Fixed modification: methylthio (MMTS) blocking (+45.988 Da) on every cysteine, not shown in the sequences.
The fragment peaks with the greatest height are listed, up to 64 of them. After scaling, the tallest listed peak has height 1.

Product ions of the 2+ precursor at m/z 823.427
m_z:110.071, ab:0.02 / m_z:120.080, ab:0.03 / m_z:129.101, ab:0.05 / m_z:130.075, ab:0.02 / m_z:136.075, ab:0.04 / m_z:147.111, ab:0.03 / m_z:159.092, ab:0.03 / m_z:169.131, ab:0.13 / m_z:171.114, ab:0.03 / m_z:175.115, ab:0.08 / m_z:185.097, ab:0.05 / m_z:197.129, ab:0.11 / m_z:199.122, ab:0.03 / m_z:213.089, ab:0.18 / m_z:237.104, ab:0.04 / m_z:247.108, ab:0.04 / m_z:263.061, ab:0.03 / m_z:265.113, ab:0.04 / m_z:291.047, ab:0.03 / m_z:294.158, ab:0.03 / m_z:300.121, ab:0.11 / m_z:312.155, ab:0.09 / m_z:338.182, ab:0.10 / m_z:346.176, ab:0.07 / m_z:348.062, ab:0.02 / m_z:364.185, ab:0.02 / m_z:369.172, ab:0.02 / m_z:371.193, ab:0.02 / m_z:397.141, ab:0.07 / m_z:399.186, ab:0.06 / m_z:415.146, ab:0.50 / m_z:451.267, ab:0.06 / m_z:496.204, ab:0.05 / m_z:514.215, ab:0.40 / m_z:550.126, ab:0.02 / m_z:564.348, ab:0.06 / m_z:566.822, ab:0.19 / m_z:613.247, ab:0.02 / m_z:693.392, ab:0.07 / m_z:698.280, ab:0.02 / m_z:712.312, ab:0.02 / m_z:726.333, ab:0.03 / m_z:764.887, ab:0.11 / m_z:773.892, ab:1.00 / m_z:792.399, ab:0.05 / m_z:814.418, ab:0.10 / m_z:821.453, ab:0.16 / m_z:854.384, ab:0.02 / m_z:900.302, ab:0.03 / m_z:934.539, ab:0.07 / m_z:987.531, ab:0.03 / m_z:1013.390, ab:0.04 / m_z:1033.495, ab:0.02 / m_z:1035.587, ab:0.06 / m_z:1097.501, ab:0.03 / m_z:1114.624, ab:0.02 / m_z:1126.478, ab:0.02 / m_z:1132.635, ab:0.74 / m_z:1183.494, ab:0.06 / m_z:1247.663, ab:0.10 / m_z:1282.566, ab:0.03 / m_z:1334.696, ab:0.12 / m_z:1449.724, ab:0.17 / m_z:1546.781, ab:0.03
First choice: VPDSDPTLQELIYR
Match confidence: confident
Modifications: none | Molecular formula: C73H116N18O25 | Theoretical neutral mass: 1644.8359 Da | Intensity explained: 81% | Cleavages seen: 12 of 13 | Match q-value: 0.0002 | From protein: Cystatin domain-containing protein (HPBE_LOCUS20462, A0A183GDW0)
Peaks accounted for: y2 338.182; y3 451.267; y4 564.348; y5 693.392; y6 821.453; y7 934.539; y8 1035.587; y9 1132.635; y9^2 566.822; y10 1247.663; y11 1334.696; y12 1449.724; y13 1546.781; y13^2 773.892; b2 197.129; b3 312.155; b4 399.186; b5 514.215; b7 712.312; y9-H2O 1114.624; y13-H2O^2 764.887; b5-H2O 496.204; a2 169.131; a4 371.193; prec-H2O^2 814.418; internal-PD 213.089; internal-PDS 300.121; internal-PDSD 415.146; internal-PDSDPT 613.247; imm Y 136.075

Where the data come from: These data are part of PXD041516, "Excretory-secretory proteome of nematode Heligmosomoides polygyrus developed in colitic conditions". Sample organism: Heligmosomoides polygyrus bakeri. Sample conditions: material: excretory-secretory products; time: L4 stage (6 days post infection). The protease used was trypsin. Run on LTQ Orbitrap Elite.